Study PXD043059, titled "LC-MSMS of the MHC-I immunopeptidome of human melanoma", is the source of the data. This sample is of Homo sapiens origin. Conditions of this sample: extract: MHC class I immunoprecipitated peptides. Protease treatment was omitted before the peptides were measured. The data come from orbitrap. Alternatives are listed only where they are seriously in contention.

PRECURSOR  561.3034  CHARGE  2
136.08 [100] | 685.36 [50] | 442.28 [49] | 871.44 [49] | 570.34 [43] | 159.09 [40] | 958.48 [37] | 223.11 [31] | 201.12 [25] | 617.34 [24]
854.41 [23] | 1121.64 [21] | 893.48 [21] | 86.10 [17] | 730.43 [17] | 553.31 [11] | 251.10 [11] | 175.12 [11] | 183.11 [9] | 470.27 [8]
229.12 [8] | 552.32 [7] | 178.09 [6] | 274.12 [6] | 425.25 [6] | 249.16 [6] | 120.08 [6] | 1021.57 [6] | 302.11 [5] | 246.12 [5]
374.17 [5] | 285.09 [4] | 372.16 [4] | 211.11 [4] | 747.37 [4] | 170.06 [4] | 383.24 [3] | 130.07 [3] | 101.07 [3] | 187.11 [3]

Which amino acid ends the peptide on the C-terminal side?
That is lysine (K).

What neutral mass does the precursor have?
M = (m/z − 1.00728) × 2 = 1120.592 Da.

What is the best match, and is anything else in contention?
EVYLFSHVK (confidence 0.99)

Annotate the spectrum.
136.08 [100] immonium Y | 685.36 [50] none | 442.28 [49] none | 871.44 [49] none | 570.34 [43] none | 159.09 [40] none | 958.48 [37] none | 223.11 [31] none | 201.12 [25] a2 | 617.34 [24] y5
854.41 [23] none | 1121.64 [21] none | 893.48 [21] y7 | 86.10 [17] immonium L/I | 730.43 [17] y6 | 553.31 [11] none | 251.10 [11] none | 175.12 [11] none | 183.11 [9] none | 470.27 [8] y4
229.12 [8] b2 | 552.32 [7] none | 178.09 [6] none | 274.12 [6] none | 425.25 [6] none | 249.16 [6] none | 120.08 [6] immonium F | 1021.57 [6] none | 302.11 [5] none | 246.12 [5] none
374.17 [5] b3-H2O | 285.09 [4] none | 372.16 [4] internal FSH | 211.11 [4] b2-H2O | 747.37 [4] none | 170.06 [4] none | 383.24 [3] y3 | 130.07 [3] none | 101.07 [3] none | 187.11 [3] none
Looks chimeric with: YSWDQPGLR, charge 2, m/z 561.27; its peaks: y1 175.12, b2 251.10, y4 442.28, y5 570.34, y6 685.36, y7 871.44, y8 958.48